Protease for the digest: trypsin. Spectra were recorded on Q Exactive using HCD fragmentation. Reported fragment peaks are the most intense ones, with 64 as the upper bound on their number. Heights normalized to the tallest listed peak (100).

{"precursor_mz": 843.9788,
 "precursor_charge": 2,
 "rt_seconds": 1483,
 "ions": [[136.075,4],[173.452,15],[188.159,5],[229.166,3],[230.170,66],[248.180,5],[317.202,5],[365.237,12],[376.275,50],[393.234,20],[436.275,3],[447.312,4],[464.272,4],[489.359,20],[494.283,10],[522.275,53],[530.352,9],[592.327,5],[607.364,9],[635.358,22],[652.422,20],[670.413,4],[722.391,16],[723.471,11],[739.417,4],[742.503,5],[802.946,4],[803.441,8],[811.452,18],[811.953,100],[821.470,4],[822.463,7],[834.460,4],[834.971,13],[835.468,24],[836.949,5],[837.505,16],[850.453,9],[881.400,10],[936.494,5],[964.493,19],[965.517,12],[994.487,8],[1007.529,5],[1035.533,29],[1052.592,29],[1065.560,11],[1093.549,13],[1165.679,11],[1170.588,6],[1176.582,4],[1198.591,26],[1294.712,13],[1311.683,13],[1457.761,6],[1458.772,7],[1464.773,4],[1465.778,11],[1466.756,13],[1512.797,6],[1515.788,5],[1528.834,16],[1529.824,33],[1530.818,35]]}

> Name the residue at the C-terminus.
Lysine, written K.

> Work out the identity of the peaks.
* 376.275 = y1 +K(tmt)
* 489.359 = y2 +I
* 652.422 = y3 +Y
* 837.505 = y5 +NA
* 1052.592 = y7 +SQ
* 1165.679 = y8 +I
* 1294.712 = y9 +E
* 393.234 = b1 +(tmt)-Y
* 522.275 = b2 +E
* 635.358 = b3 +I
* 722.391 = b4 +S
* 850.453 = b5 +Q
* 964.493 = b6 +N
* 1035.533 = b7 +A
* 1198.591 = b8 +Y
* 1311.683 = b9 +I
* 365.237 = a1
* 494.283 = a2
* 607.364 = a3
* 936.494 = a6
* 1007.529 = a7
* 834.971 = parent-H2O²⁺
* 835.468 = parent-NH3²⁺
* 136.075 = imm(Y)
* 230.170 = intact tag

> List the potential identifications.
{"(tmt)-YEISQNAYIK(tmt)": "99%"}
Probably co-isolated: (tmt)-SFQC(cam)ELVM(ox)AK(tmt) (2+, m/z 843.95): y2 447.312, b2 464.272, b3 592.327, b5 881.400, b6 994.487, b7 1093.549